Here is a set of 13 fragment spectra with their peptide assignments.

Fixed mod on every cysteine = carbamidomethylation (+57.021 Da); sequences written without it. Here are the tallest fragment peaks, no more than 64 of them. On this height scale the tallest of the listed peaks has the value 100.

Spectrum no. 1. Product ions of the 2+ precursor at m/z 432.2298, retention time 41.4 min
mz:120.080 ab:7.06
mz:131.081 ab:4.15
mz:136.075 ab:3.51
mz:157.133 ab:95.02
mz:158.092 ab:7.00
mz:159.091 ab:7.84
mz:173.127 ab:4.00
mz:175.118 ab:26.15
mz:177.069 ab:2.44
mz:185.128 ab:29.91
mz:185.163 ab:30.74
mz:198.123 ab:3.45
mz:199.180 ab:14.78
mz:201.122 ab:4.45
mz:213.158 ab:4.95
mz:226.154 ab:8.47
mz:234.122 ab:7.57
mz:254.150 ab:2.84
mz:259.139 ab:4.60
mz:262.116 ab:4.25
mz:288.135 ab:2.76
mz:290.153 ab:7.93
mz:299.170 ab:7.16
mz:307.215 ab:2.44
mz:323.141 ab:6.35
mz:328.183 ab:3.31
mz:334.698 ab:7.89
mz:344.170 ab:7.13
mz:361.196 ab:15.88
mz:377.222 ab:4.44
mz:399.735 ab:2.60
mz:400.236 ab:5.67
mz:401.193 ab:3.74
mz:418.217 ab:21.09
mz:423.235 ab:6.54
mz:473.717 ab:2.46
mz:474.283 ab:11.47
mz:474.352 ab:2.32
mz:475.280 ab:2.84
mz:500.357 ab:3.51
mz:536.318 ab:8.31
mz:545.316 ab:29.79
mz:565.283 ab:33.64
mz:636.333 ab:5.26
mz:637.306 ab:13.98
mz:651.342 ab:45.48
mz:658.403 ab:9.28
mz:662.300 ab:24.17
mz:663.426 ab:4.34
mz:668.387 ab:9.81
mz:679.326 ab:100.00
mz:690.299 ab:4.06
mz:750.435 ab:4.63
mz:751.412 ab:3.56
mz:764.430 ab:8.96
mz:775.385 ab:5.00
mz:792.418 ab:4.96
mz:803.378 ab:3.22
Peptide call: ALNFGWR
Probability: 99%
Theoretical neutral mass: 862.4450 Da; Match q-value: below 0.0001; Organism: Caenorhabditis elegans
Fragment annotation: 120.080 immonium F | 157.133 a2 | 158.092 y1-NH3 | 159.091 immonium W | 175.118 y1 | 185.128 b2 | 234.122 NF-CO internal | 262.116 NF internal | 299.170 b3 | 344.170 y2-NH3 | 361.196 y2 | 401.193 y3-NH3 | 418.217 y3 | 565.283 y4 | 662.300 y5-NH3 | 679.326 y5 | 775.385 y6-NH3 | 792.418 y6

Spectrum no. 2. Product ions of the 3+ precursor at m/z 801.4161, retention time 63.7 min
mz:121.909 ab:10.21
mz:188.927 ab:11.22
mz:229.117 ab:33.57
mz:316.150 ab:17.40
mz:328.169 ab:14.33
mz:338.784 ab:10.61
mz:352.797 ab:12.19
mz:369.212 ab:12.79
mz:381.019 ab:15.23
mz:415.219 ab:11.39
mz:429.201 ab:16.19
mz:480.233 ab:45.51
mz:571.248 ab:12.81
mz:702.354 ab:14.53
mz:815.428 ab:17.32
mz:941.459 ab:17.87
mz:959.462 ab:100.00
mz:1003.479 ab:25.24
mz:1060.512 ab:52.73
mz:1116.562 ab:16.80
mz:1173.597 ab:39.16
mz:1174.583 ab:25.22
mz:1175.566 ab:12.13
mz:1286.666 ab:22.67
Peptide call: IDSVDPFTQLLLTPQEESIEK
Probability: 90%
Theoretical neutral mass: 2401.2264 Da; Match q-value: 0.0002; Organism: Caenorhabditis elegans
Fragment annotation: 229.117 b2 | 316.150 b3 | 415.219 b4 | 480.233 y8^2 | 941.459 y8-H2O | 959.462 y8 | 1003.479 b9 | 1060.512 y9 | 1116.562 b10 | 1173.597 y10 | 1286.666 y11

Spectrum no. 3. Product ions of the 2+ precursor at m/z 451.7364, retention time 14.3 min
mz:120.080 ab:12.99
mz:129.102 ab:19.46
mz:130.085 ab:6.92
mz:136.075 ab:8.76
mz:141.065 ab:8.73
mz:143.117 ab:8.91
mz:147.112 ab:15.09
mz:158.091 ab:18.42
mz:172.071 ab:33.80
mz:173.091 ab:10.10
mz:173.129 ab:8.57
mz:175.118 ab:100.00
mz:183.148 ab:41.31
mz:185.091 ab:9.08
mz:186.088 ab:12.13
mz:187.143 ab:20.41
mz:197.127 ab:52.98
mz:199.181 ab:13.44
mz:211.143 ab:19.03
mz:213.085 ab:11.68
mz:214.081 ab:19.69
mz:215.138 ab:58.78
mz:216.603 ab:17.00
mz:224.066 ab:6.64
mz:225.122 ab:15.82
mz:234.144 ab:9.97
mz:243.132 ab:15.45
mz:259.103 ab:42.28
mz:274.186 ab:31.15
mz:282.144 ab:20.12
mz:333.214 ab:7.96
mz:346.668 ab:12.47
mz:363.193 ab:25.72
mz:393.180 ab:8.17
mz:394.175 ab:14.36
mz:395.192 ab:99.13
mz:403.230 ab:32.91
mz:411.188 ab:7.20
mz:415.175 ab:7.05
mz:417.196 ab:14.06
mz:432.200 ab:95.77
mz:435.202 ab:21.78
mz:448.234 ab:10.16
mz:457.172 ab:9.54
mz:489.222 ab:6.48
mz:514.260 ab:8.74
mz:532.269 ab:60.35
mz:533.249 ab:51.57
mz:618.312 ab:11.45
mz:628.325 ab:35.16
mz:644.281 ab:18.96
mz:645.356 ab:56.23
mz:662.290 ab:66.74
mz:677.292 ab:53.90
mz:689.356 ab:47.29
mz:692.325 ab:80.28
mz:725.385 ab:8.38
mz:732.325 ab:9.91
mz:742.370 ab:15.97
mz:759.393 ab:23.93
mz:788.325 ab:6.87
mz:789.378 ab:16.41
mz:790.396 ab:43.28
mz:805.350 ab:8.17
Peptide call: LPPM(ox)DVSK
Probability: 99%
Theoretical neutral mass: 901.4579 Da; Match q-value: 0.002; Organism: Caenorhabditis elegans
Fragment annotation: 129.102 y1-H2O | 130.085 y1-NH3 | 147.112 y1 | 183.148 a2 | 211.143 b2 | 234.144 y2 | 333.214 y3 | 346.668 y6^2 | 363.193 y7-CH4SO^2 | 395.192 y7^2 | 448.234 y4 | 628.325 y6-CH4SO | 692.325 y6 | 725.385 y7-CH4SO | 789.378 y7

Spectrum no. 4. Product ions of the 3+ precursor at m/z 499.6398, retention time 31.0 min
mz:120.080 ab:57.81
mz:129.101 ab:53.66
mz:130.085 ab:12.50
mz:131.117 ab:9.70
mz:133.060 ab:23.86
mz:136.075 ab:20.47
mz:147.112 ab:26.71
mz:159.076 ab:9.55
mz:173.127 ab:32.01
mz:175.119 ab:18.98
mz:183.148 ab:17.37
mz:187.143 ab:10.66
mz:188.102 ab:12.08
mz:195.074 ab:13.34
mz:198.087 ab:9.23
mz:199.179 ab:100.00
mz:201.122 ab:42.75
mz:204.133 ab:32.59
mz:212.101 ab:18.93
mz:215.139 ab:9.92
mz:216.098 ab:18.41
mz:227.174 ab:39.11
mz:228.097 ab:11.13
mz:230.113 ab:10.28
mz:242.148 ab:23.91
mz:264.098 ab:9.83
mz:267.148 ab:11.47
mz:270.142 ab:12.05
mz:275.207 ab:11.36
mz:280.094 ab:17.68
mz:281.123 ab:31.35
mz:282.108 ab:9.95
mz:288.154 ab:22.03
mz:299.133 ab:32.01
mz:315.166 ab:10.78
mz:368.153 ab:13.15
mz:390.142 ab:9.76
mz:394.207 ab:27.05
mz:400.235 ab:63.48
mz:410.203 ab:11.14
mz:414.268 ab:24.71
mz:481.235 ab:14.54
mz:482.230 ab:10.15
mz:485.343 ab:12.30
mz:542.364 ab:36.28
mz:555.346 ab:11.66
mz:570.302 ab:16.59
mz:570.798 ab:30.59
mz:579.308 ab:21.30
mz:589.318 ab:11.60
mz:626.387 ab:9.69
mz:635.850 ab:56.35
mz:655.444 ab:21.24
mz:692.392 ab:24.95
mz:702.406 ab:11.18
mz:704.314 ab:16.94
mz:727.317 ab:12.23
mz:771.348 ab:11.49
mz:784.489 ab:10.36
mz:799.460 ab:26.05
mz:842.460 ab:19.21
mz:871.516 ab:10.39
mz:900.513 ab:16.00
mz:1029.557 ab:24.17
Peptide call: KIEAIASELGPIKK
Probability: 90%
Theoretical neutral mass: 1495.8974 Da; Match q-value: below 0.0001; Organism: Caenorhabditis elegans
Fragment annotation: 129.101 y1-H2O | 130.085 y1-NH3 | 147.112 y1 | 275.207 y2 | 485.343 y4 | 542.364 y5 | 555.346 b5 | 626.387 b6 | 655.444 y6 | 784.489 y7 | 842.460 b8 | 871.516 y8

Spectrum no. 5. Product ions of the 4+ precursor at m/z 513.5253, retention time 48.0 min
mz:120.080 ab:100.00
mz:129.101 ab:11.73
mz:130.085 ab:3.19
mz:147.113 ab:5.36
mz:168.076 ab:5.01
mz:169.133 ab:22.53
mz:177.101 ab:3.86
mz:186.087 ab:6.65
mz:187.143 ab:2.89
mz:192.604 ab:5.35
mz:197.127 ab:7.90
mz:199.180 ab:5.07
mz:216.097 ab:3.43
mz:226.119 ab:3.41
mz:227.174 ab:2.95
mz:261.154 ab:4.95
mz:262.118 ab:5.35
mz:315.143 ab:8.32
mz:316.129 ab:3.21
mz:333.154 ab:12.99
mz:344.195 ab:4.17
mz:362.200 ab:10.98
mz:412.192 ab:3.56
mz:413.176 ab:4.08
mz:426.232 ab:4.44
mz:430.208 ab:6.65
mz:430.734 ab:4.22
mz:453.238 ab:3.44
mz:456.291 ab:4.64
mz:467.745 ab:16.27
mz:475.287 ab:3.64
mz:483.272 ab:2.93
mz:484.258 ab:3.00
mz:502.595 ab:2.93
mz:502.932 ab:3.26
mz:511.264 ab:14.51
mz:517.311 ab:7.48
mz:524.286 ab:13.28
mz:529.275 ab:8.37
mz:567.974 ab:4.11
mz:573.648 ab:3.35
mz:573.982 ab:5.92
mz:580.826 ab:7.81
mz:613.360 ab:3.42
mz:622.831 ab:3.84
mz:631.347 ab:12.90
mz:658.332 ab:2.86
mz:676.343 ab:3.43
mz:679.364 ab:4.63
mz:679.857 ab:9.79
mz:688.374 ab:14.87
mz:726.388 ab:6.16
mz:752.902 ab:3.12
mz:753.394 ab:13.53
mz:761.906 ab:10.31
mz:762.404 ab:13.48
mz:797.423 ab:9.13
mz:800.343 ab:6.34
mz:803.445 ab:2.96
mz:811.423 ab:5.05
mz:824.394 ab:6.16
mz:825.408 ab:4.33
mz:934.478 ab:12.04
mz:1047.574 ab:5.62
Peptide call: QGFPVFNTLIHANHITNK
Probability: 99%
Theoretical neutral mass: 2050.0748 Da; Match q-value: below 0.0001; Organism: Caenorhabditis elegans
Fragment annotation: 120.080 immonium F | 129.101 y1-H2O | 130.085 y1-NH3 | 147.113 y1 | 168.076 b2-H2O | 169.133 PV-CO internal | 186.087 b2 | 197.127 PV internal | 199.180 LI-CO internal | 216.097 NT internal | 227.174 LI internal | 261.154 y2 | 262.118 FN internal | 315.143 b3-H2O | 316.129 b3-NH3 | 333.154 b3 | 344.195 y3-H2O | 362.200 y3 | 412.192 b4-H2O | 413.176 b4-NH3 | 430.208 b4 | 467.745 y8^2 | 475.287 y4 | 511.264 b5-H2O | 524.286 y9^2 | 529.275 b5 | 573.648 y15^3 | 573.982 y15^3+i | 580.826 y10^2 | 631.347 y11^2 | 658.332 b6-H2O | 676.343 b6 | 679.364 y12-H2O^2 | 679.857 y12-NH3^2 | 688.374 y12^2 | 726.388 y6 | 752.902 y13-H2O^2 | 753.394 y13-NH3^2 | 761.906 y13^2 | 762.404 y13^2+i | 797.423 y7 | 934.478 y8 | 1047.574 y9

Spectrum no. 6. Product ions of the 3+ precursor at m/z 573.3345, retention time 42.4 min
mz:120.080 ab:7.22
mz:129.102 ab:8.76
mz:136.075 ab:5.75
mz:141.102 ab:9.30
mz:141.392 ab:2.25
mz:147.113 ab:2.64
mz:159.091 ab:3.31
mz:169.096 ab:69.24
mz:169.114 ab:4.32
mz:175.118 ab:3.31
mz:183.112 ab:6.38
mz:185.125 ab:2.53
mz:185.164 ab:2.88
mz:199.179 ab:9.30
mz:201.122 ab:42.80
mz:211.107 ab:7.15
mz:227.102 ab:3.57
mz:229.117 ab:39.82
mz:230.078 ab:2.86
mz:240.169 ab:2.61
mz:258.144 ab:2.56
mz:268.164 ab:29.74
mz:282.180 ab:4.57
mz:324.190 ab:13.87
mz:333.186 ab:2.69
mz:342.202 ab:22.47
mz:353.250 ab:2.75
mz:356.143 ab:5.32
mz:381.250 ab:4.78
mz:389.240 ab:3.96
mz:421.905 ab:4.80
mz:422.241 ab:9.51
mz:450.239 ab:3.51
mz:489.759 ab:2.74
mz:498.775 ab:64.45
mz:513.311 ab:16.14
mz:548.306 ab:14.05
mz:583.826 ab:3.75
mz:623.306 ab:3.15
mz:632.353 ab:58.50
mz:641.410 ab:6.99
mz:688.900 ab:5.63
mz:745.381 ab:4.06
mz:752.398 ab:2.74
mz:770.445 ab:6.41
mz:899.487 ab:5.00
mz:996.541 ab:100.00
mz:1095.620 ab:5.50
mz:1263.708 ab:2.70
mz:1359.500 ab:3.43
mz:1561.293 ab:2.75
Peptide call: EVLLPAVPEEKPALGR
Probability: 99%
Theoretical neutral mass: 1716.9774 Da; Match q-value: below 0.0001; Organism: Caenorhabditis elegans
Fragment annotation: 141.102 PA-CO internal | 169.096 PA internal | 175.118 y1 | 185.125 AL internal | 201.122 a2 | 211.107 b2-H2O | 227.102 PE internal | 229.117 b2 | 258.144 EK internal | 268.164 PAV internal | 282.180 LPA internal | 324.190 b3-H2O | 342.202 b3 | 356.143 PEE internal | 381.250 LPAV internal | 498.775 y9^2 | 513.311 y5 | 548.306 y10^2 | 583.826 y11^2 | 632.353 y12^2 | 641.410 y6 | 688.900 y13^2 | 770.445 y7 | 899.487 y8 | 996.541 y9 | 1095.620 y10 | 1263.708 y12

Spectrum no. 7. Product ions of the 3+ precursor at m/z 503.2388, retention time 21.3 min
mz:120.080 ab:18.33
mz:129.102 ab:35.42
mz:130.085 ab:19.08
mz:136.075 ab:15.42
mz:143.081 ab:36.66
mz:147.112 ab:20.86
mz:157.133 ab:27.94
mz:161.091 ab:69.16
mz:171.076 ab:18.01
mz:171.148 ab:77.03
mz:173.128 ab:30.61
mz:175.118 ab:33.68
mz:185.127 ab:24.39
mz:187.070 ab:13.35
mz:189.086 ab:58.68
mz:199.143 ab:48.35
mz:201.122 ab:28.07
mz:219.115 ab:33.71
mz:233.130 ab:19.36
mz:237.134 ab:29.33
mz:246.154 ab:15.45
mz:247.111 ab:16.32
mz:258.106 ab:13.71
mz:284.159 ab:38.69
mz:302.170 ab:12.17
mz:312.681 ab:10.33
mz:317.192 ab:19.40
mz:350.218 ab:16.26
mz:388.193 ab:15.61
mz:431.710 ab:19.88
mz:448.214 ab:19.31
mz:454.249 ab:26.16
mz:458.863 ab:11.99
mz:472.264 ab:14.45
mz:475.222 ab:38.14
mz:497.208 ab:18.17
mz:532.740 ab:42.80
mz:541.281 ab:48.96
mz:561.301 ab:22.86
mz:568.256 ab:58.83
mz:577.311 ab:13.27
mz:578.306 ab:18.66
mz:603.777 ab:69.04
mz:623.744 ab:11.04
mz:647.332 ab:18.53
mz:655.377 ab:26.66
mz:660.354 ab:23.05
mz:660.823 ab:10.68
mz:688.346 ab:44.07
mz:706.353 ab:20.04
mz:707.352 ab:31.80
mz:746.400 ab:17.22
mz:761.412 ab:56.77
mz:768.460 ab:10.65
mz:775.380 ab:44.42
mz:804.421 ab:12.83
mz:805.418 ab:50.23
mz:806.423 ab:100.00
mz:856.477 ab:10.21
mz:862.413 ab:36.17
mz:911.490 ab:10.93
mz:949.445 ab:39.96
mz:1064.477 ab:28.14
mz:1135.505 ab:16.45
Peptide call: TSLAADSSSFSHAAR
Probability: 90%
Theoretical neutral mass: 1506.7063 Da; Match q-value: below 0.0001; Organism: Caenorhabditis elegans
Fragment annotation: 120.080 immonium F | 143.081 AA internal | 157.133 LA-CO internal | 161.091 a2 | 171.076 b2-H2O | 173.128 SL-CO internal | 175.118 y1 | 185.127 LA internal | 187.070 AD internal | 189.086 b2 | 201.122 SL internal | 219.115 y4-NH3^2 | 246.154 y2 | 258.106 AAD internal | 284.159 b3-H2O | 302.170 b3 | 317.192 y3 | 388.193 y7^2 | 431.710 y8^2 | 454.249 y4 | 475.222 y9^2 | 532.740 y10^2 | 541.281 y5 | 568.256 y11^2 | 603.777 y12^2 | 688.346 y6 | 775.380 y7 | 862.413 y8 | 949.445 y9 | 1064.477 y10 | 1135.505 y11

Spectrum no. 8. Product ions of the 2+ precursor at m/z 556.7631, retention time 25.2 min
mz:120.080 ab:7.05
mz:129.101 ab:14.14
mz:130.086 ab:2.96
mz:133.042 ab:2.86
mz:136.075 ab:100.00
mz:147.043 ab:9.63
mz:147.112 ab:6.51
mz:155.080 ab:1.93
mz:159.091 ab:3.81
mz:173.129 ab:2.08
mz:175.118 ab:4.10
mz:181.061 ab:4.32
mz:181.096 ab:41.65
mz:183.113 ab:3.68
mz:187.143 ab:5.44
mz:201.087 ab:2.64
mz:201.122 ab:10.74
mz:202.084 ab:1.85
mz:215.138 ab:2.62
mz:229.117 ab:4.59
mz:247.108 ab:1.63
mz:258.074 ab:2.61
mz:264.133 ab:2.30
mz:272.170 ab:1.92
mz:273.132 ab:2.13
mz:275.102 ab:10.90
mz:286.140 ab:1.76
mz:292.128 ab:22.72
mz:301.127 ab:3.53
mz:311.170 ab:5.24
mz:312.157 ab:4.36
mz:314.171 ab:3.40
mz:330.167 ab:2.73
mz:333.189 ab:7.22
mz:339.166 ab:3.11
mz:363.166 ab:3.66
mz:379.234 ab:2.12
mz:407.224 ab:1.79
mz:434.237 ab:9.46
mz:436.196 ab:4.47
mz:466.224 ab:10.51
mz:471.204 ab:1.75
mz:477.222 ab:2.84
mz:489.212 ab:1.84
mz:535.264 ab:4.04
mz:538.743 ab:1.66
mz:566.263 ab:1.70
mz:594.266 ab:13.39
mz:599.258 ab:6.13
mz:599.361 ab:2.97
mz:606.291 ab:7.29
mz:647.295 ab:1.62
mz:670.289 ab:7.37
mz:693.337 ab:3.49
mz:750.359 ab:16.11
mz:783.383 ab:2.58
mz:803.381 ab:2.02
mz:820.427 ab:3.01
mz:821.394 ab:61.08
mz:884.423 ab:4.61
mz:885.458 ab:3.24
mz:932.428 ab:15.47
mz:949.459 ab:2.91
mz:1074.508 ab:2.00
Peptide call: YQAGVCTWK
Probability: 99%
Theoretical neutral mass: 1111.5121 Da; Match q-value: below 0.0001; Organism: Caenorhabditis elegans
Fragment annotation: 129.101 y1-H2O | 130.086 y1-NH3 | 133.042 immonium C(cam) | 136.075 immonium Y | 147.112 y1 | 159.091 immonium W | 264.133 a2 | 275.102 b2-NH3 | 292.128 b2 | 333.189 y2 | 363.166 b3 | 434.237 y3 | 466.224 y8-H2O^2 | 594.266 y4 | 693.337 y5 | 750.359 y6 | 803.381 y7-H2O | 821.394 y7 | 932.428 y8-NH3 | 949.459 y8

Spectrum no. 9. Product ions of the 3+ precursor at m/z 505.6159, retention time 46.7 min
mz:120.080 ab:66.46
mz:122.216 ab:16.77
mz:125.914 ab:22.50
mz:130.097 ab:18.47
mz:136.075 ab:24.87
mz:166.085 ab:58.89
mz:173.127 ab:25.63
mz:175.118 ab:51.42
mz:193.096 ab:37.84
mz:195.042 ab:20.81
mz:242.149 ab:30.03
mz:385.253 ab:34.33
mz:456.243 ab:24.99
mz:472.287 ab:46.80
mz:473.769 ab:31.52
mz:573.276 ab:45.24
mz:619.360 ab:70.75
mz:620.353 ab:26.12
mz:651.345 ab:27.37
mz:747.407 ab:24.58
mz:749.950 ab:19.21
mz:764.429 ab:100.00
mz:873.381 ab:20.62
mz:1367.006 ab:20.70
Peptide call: LQPTSVAAQFSPLR
Probability: 90%
Theoretical neutral mass: 1513.8253 Da; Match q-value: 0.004; Organism: Caenorhabditis elegans
Fragment annotation: 120.080 immonium F | 175.118 y1 | 242.149 b2 | 385.253 y3 | 456.243 PTSVA internal | 472.287 y4 | 619.360 y5 | 747.407 y6

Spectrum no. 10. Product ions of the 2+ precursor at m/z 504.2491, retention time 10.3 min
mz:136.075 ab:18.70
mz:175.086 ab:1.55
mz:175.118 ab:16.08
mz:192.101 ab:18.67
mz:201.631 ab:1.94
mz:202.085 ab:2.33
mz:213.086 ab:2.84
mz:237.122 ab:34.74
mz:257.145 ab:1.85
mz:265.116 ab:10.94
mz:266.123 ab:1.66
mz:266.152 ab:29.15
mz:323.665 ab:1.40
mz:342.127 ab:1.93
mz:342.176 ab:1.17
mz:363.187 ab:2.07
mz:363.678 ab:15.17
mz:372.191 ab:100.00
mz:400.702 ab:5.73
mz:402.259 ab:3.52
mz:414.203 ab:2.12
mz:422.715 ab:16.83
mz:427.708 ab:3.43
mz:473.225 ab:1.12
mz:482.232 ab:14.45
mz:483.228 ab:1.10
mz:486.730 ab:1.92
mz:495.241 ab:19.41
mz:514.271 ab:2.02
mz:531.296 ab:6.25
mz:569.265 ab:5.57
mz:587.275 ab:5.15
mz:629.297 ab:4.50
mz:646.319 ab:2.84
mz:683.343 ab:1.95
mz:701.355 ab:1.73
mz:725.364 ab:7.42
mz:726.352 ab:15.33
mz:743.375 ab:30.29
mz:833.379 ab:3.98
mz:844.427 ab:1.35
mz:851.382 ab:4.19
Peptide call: YTPDEARR
Probability: 99%
Theoretical neutral mass: 1006.4832 Da; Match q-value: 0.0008; Organism: Caenorhabditis elegans
Fragment annotation: 136.075 immonium Y | 175.118 y1 | 213.086 PD internal | 237.122 a2 | 257.145 y4-H2O^2 | 265.116 b2 | 266.152 y4^2 | 323.665 y5^2 | 342.127 PDE internal | 363.187 y6-H2O^2 | 363.678 y6-NH3^2 | 372.191 y6^2 | 402.259 y3 | 414.203 y7-NH3^2 | 422.715 y7^2 | 495.241 prec-H2O^2 | 514.271 y4-NH3 | 531.296 y4 | 569.265 PDEAR internal | 629.297 y5-NH3 | 646.319 y5 | 725.364 y6-H2O | 726.352 y6-NH3 | 743.375 y6 | 833.379 b7 | 844.427 y7

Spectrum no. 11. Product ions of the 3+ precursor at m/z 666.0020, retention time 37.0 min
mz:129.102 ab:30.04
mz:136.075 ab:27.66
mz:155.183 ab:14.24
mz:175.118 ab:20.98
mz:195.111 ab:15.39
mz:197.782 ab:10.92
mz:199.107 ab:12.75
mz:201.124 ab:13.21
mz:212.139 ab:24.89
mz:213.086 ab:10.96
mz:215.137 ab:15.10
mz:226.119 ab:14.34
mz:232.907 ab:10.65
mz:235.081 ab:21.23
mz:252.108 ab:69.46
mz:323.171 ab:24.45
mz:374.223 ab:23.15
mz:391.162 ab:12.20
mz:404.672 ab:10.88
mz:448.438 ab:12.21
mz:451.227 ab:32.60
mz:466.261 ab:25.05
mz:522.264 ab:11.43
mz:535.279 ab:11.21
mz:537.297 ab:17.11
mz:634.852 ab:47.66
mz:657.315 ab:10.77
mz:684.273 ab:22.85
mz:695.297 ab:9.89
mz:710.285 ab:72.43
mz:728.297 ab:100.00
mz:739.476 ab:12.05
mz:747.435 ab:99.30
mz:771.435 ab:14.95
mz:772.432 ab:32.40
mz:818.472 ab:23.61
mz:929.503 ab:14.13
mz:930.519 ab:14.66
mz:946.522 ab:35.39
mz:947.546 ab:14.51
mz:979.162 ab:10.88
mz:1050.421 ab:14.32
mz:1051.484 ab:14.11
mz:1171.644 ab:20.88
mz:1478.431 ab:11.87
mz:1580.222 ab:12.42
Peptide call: NHPDYTPPQQAPLAFATK
Probability: 90%
Theoretical neutral mass: 1994.9850 Da; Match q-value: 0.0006; Organism: Caenorhabditis elegans
Fragment annotation: 129.102 y1-H2O | 136.075 immonium Y | 195.111 PP internal | 199.107 TP internal | 213.086 PD internal | 226.119 PQ internal | 235.081 b2-NH3 | 252.108 b2 | 323.171 PPQ internal | 374.223 y7^2 | 404.672 b7-NH3^2 | 451.227 PPQQ internal | 466.261 y4 | 522.264 PPQQA internal | 537.297 y5 | 634.852 y12^2 | 710.285 b6-H2O | 728.297 b6 | 747.435 y7 | 818.472 y8 | 929.503 y9-NH3 | 946.522 y9 | 1171.644 y11

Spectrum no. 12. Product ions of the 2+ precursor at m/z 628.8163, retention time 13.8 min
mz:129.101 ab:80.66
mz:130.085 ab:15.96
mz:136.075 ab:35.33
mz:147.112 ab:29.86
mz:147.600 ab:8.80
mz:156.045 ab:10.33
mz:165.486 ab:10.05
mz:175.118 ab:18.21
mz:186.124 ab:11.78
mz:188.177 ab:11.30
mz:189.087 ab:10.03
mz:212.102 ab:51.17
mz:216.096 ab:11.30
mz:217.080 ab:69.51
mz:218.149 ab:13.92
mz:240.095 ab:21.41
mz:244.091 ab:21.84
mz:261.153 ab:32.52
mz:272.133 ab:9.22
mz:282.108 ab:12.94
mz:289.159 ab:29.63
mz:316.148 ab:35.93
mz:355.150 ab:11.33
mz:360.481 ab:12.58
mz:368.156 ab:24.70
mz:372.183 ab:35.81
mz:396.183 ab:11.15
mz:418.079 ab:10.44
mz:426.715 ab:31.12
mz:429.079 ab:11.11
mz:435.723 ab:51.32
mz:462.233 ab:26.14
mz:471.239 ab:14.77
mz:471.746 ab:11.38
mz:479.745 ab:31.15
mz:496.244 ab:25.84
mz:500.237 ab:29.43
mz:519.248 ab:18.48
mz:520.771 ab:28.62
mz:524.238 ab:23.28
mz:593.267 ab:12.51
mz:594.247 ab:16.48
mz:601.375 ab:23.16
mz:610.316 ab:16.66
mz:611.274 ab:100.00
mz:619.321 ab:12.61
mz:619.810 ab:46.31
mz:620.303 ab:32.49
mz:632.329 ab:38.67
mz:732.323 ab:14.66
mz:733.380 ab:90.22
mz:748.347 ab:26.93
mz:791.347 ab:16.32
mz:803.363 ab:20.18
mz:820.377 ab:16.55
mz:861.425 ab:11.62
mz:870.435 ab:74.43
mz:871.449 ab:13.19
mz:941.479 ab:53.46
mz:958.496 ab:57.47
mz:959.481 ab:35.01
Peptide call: SEVAHTLTENR
Probability: 99%
Theoretical neutral mass: 1255.6157 Da; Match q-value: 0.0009; Organism: Caenorhabditis elegans
Fragment annotation: 175.118 y1 | 189.087 a2 | 216.096 EN-CO internal | 217.080 b2 | 244.091 EN internal | 272.133 y2-NH3 | 289.159 y2 | 316.148 b3 | 426.715 y7-H2O^2 | 435.723 y7^2 | 462.233 y8-H2O^2 | 471.239 y8^2 | 496.244 a5 | 519.248 y4 | 520.771 y9^2 | 524.238 b5 | 619.810 prec-H2O^2 | 620.303 prec-NH3^2 | 632.329 y5 | 733.380 y6 | 870.435 y7 | 941.479 y8

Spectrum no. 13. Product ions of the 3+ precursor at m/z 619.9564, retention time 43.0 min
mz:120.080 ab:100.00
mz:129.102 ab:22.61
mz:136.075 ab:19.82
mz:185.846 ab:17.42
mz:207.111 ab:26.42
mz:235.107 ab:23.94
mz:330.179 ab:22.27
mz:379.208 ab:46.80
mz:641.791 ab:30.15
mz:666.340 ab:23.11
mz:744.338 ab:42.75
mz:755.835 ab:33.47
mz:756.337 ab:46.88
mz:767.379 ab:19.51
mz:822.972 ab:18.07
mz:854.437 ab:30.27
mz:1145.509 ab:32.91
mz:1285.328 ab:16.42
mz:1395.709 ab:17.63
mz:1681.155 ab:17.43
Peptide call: FSIPMHSASGVSYDGFR
Probability: 90%
Theoretical neutral mass: 1856.8516 Da; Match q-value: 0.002; Organism: Caenorhabditis elegans
Fragment annotation: 120.080 immonium F | 136.075 immonium Y | 207.111 a2 | 235.107 b2 | 330.179 b3-H2O | 379.208 y3 | 641.791 y12^2 | 744.338 y6 | 755.835 y14^2 | 756.337 y14^2+i | 1145.509 y11

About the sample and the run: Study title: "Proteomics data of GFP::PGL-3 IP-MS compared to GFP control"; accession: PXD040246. Species of origin: Caenorhabditis elegans. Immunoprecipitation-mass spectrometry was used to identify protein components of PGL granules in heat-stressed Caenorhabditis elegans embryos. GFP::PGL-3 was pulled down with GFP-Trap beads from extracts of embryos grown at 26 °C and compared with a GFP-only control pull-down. Cleaved with trypsin. Spectra were acquired by HCD fragmentation; the instrument was Orbitrap Exploris 480.